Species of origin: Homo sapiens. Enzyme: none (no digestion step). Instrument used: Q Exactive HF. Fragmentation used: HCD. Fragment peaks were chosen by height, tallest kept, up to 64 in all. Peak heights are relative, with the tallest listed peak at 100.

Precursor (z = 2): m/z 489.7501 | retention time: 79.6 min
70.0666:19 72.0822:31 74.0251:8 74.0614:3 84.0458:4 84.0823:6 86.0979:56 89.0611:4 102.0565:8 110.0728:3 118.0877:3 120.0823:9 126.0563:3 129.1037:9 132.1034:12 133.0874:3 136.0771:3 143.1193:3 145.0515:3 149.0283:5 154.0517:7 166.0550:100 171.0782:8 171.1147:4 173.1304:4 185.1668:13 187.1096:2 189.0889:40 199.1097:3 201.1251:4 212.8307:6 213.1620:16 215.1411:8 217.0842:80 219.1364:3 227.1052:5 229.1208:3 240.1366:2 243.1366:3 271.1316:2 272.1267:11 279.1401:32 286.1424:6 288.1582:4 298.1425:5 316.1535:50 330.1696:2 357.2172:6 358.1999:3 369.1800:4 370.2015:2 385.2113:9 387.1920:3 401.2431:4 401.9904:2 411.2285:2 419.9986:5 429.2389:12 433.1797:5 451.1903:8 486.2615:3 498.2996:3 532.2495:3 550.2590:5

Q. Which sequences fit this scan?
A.
1) SEVLVGDLM(ox) (99%)

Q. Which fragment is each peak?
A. {"166.0550": "y1", "217.0842": "b2", "86.0979": "imm(L/I)", "316.1535": "b3", "189.0889": "a2", "279.1401": "y2", "72.0822": "imm(V)", "213.1620": "int(VL)", "185.1668": "int(VL-CO)", "429.2389": "b4", "272.1267": "int(VGD)", "385.2113": "int(LVGD)", "451.1903": "y4", "102.0565": "imm(E)", "215.1411": "y2-CH4SO", "286.1424": "int(GDL)", "550.2590": "y5", "433.1797": "y4-H2O", "298.1425": "b3-H2O", "201.1251": "int(EV-CO)", "84.0458": "imm(E-H2O)", "288.1582": "a3", "401.2431": "a4", "387.1920": "y4-CH4SO", "486.2615": "y5-CH4SO", "229.1208": "int(EV)", "532.2495": "y5-H2O", "411.2285": "b4-H2O", "330.1696": "y3-CH4SO"}

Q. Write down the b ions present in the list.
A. b2, b3 and b4.